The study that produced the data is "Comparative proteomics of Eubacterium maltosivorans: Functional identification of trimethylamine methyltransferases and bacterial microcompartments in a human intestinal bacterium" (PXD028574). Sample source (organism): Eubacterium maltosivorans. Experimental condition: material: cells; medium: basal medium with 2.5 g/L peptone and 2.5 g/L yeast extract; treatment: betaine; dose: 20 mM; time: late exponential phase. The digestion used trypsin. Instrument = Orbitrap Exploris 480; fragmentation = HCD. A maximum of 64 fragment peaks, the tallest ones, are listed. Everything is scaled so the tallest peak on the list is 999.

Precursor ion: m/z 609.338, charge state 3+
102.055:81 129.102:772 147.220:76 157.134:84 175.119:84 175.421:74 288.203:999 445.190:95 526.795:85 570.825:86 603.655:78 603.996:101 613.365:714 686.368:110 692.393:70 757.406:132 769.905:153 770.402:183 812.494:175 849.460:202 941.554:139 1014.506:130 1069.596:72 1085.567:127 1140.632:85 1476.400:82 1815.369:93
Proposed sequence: KSDIEIAQEAKPLDIR (confident)
Modifications: none | Formula: C79H136N22O27 | Explained intensity: 71% | Protein: Formate--tetrahydrofolate ligase (fhs, A0A4P9C900) | Residues: 4-19 | Observed mass: 1824.992 Da | Termini: one end was not made by the enzyme | Residues the ladder does not order: S2-I6, A10-K11, P12-D14
Ions assigned: 102.055 is immonium E, 175.119 is y1, 288.203 is y2, 445.190 is internal SDIE, 526.795 is y9-NH3++, 570.825 is y10++, 603.655 is p-NH3+++, 613.365 is y5, 686.368 is b6, 757.406 is b7, 769.905 is b14++, 770.402 is b14++ isotope, 812.494 is y7, 849.460 is y15++, 941.554 is y8, 1014.506 is b9, 1069.596 is y9, 1140.632 is y10